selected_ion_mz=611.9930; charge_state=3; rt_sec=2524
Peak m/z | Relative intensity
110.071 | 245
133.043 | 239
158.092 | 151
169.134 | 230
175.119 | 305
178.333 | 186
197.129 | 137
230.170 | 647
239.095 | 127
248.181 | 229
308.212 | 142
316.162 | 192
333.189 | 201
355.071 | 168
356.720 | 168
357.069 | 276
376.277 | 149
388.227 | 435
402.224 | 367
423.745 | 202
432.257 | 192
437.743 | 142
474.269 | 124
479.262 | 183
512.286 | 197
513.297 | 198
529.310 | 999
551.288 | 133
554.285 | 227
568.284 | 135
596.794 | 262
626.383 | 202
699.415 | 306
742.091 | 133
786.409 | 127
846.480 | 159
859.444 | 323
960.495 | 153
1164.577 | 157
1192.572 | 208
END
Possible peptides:
#1 [TMT6plex]-RGSLC[Carbamidomethyl]ATC[Carbamidomethyl]GLPVTGR, probability 99%
Modified residues: a TMT 6/10/11-plex tag on the N-terminus, carbamidomethylation on C5 and carbamidomethylation on C8; Chemical formula: C72[13C]4H133N24[15N]O23S2; Calculated mass: 1832.9552 Da; Precursor mass error: +1.1 ppm; Bond coverage: 9 of 14; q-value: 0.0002; From protein: Transforming growth factor beta-1-induced transcript 1 protein (TGFB1I1, O43294); Protein positions: 401-415; Taxon: Homo sapiens; Neutral mass: 1832.957 Da; Order not shown by the fragments: R1-C5, T13-G14
Peak identities:
529.310,y5
230.170,intact tag
402.224,b5^2
859.444,y8
699.415,y7
175.119,y1
596.794,b9^2
133.043,imm. C(cam)
169.134,int(PV-CO)
1192.572,b9
626.383,b4-NH3
333.189,y3
513.297,b3-NH3
512.286,y5-NH3
316.162,y3-NH3
432.257,y4
479.262,b7-H2O^2
1164.577,a9
960.495,y9
158.092,y1-NH3
437.743,b6^2
197.129,int(PV)
568.284,b8^2
786.409,b5-NH3

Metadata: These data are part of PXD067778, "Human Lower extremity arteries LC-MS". Sample: Homo sapiens. The study screens proteins in lower extremity arteries from patients with type 2 diabetes and from non-diabetic controls to find therapeutic targets for diabetic vascular complications. Three diabetic and three control artery samples, obtained at amputation, were labelled with a 6-plex TMT and measured together in repeated injections. The protease used was trypsin. Instrument and fragmentation method: TripleTOF 5600, HCD.